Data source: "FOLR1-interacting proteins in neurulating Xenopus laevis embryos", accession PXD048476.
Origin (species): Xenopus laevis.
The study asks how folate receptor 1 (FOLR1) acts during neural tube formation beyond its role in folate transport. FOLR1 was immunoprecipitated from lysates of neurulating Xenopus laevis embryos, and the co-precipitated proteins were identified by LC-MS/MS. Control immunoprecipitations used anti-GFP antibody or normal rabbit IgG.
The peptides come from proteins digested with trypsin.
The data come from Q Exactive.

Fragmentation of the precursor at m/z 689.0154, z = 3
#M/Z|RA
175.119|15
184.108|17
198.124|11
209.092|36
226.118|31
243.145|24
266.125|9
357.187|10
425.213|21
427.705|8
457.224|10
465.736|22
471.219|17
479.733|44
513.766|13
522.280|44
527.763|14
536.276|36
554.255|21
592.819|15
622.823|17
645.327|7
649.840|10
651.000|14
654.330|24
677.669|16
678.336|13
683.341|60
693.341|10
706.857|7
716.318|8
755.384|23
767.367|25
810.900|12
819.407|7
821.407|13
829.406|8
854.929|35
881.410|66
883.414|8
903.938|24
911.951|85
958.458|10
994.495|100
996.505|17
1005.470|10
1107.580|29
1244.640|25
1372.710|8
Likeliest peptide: NKNAQHQHILNNVESYR
Probability correct: 99%
Chemical formula: C87H137N31O28; Error: -0.3 ppm; Bond coverage: 15 of 16; Stretches of unproven order: S15-Y16
Fragment assignments: 175.119 = y1; 226.118 = b2-NH3; 243.145 = b2; 266.125 = internal QH; 357.187 = b3; 425.213 = y3; 471.219 = b8-NH3(2+); 479.733 = b8(2+); 527.763 = b9-NH3(2+); 536.276 = b9(2+); 554.255 = y4; 592.819 = b10(2+); 622.823 = y10(2+); 649.840 = b11(2+); 651.000 = y16(3+); 678.336 = y11-NH3(2+); 683.341 = p-NH3(3+); 693.341 = b6; 706.857 = b12(2+); 755.384 = y12(2+); 767.367 = y6; 810.900 = y13-NH3(2+); 819.407 = y13(2+); 821.407 = b7; 854.929 = y14(2+); 881.410 = y7; 911.951 = y15(2+); 958.458 = b8; 994.495 = y8; 1107.580 = y9; 1244.640 = y10; 1372.710 = y11